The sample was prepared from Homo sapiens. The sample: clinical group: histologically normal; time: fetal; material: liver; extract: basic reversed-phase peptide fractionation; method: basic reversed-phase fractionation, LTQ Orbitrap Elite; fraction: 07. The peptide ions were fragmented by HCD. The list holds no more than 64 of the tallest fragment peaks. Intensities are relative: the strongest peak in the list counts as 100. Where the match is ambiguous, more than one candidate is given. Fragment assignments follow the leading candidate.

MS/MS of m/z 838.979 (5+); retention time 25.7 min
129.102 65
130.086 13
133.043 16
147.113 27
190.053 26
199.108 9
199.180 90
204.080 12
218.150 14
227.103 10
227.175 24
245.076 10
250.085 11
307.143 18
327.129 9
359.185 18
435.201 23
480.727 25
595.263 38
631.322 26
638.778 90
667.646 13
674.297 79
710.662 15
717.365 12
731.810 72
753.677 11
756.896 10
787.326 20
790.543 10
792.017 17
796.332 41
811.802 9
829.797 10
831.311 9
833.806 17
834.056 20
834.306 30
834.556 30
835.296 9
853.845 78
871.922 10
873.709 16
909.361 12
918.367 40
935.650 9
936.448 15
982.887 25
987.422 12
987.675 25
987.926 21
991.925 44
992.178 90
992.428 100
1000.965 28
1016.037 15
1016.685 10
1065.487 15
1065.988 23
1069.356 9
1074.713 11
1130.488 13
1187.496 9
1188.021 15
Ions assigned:
717.365  y5
359.185  y5²⁺
480.727  y7²⁺ +QD
595.263  y10²⁺ +GGD
638.778  y11²⁺ +S
674.297  y12²⁺ +A
731.810  y13²⁺ +D
796.332  y14²⁺ +E
853.845  y15²⁺ +D
918.367  y16²⁺ +E
982.887  y17²⁺ +E
227.175  b2 +LL
787.326  y14-H2O²⁺
909.361  y16-H2O²⁺
199.180  a2
199.108  internal-PE-CO
227.103  internal-PE
245.076  internal-ED
Peptide call: LLPEKEKEKEKEKEDDEEEEDEDASGGDQDQEERR (90%)
Modified residues: none
Monoisotopic mass: 4189.8531 Da
Intensity explained: 42%
Bonds covered: 11 of 34
Protein's organism: Homo sapiens